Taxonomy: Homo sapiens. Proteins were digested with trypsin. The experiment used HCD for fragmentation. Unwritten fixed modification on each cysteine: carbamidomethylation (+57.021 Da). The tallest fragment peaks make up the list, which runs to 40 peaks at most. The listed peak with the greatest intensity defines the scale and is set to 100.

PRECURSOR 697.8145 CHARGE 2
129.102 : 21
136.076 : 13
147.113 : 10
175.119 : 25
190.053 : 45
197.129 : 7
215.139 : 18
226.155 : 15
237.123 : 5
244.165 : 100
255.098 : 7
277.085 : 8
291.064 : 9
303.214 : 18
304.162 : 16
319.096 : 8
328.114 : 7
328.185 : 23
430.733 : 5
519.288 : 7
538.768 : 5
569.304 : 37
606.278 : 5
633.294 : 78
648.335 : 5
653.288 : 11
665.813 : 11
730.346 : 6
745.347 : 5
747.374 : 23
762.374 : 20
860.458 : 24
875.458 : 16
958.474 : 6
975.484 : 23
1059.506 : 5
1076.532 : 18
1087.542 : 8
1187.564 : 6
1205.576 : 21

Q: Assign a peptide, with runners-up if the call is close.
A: (+42.01)-M(+15.99)ETDLNSQDRK
ID confidence: 0.99

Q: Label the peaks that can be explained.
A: 129.10 is y1-H2O, 147.11 is y1, 190.05 is b1, 255.10 is b2-CH4SO, 303.21 is y2, 319.10 is b2, 430.73 is y7 2+, 538.77 is y9 2+, 665.81 is parent-CH4SO 2+, 730.35 is y6-NH3, 747.37 is y6, 860.46 is y7, 975.48 is y8, 1059.51 is y9-NH3, 1076.53 is y9, 1187.56 is y10-H2O, 1205.58 is y10

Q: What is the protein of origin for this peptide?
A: Autophagy-related protein 13 (ATG13, O75143), residues 1 to 11.

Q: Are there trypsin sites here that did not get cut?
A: Missed cleavages: 1; C-terminal to R10.

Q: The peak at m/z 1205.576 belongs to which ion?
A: The identity of the m/z 1205.576 peak is y10: the last 10 residues (ETDLNSQDRK), charge 1+.